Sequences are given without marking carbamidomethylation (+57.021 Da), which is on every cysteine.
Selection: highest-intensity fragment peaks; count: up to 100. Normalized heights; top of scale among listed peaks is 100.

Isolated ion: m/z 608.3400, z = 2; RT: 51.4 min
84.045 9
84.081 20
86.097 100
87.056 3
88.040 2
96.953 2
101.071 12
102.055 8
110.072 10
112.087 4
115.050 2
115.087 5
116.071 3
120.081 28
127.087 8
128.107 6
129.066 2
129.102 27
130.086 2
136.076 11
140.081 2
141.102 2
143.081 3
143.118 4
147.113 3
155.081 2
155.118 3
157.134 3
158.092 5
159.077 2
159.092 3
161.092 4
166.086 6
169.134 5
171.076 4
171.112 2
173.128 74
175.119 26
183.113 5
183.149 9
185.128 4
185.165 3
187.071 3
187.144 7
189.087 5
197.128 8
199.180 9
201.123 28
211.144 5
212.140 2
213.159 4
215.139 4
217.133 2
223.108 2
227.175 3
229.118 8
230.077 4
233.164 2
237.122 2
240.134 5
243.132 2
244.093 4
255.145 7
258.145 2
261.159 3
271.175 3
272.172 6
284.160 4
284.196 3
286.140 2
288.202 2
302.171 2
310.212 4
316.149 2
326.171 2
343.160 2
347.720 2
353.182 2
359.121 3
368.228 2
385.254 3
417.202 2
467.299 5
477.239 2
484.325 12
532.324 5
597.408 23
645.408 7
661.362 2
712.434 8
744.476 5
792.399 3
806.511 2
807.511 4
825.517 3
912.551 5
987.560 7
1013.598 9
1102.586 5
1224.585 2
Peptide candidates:
1. IDGGEVLFLPR - confident
Modified residues: none | Formula: C56H90N14O16 | Calculated monoisotopic mass: 1214.6659 Da | Precursor error: -0.4 ppm | Backbone bonds with an ion: 10 of 10 | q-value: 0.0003 | Residues the ladder does not order: none
Peak identities:
175.119  y1
272.172  y2
385.254  y3
532.324  y4
645.408  y5
744.476  y6
987.560  y9
1102.586  y10
229.118  b2
286.140  b3
343.160  b4
158.092  y1-NH3
255.145  y2-NH3
368.228  y3-NH3
201.123  a2
258.145  a3
230.077  internal DGG
244.093  internal GGE
359.121  internal DGGE
84.045  immonium E-H2O
86.097  immonium L/I
88.040  immonium D
102.055  immonium E
112.087  immonium R-NH3
120.081  immonium F
Probably co-isolated: TVTSLDLPVLR, charge 2, m/z 607.36; its peaks: y2 288.202, b3 302.171, y4 484.325, y5 597.408, y6 712.434, y7 825.517, y8 912.551, y9 1013.598

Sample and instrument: Proteins were proteolysed with trypsin. Fragmentation by HCD.